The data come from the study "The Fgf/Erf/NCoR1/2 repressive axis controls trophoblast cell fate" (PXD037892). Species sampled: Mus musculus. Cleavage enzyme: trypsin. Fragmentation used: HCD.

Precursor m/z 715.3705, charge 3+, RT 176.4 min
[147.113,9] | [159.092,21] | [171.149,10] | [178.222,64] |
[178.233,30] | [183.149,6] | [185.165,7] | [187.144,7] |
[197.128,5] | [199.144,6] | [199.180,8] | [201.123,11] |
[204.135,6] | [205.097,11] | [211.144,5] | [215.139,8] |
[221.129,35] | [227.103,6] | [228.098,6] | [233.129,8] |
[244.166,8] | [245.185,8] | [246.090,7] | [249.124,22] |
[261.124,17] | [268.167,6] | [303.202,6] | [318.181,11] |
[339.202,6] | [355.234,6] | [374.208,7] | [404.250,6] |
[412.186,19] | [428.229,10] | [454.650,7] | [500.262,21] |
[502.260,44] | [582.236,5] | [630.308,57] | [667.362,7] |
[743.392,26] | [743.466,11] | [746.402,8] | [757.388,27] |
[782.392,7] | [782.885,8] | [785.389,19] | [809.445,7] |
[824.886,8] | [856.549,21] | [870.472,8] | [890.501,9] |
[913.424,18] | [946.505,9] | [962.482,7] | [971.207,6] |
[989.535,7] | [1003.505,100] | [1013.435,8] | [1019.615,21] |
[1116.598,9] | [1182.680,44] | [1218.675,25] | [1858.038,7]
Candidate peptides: {"WQLLSELEAAPYLPQEEK": "fairly confident"}
Elemental formula: C99H150N22O31
Theoretical neutral mass: 2143.0837 Da
Mass error: +2.8 ppm
Intensity explained: 33%
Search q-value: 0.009
Order not shown by the fragments: W1-L3, L4-E6, E8-A10, P11-Y12, P14-E17
Assigned peaks:
- 147.113: y1
- 159.092: imm(W)
- 339.202: internal LPQ
- 355.234: internal QLL
- 374.208: internal PYL
- 428.229: b3
- 502.260: y8++
- 630.308: y5
- 743.392: y6
- 757.388: b6
- 870.472: b7
- 1003.505: y8
Likely also present: FGIIC(+45.99)M(+15.99)EDLIHEIYTVGK (3+), giving y2 204.135, b2 205.097, y3 303.202, b3 318.181, y4 404.250, y7 809.445, y8 946.505